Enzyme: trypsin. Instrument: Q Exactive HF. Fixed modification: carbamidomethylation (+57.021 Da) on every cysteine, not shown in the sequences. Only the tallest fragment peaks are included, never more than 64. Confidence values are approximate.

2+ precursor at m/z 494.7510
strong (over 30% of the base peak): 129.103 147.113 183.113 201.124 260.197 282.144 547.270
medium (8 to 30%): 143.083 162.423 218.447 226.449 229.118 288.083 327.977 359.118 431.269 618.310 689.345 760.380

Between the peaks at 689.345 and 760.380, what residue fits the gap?
With a residue mass of 71.037, alanine (A) matches the gap of 71.035.

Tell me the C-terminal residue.
That is lysine (K).

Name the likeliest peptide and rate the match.
1. EVAAAN(+0.98)GDIK [95%]

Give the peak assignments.
129.103 = y1-H2O | 147.113 = y1 | 201.124 = a2 | 229.118 = b2 | 260.197 = y2 | 282.144 = b3-H2O | 288.083 = internal N(+0.98)GD | 359.118 = internal AN(+0.98)GD | 547.270 = y5 | 618.310 = y6 | 689.345 = y7 | 760.380 = y8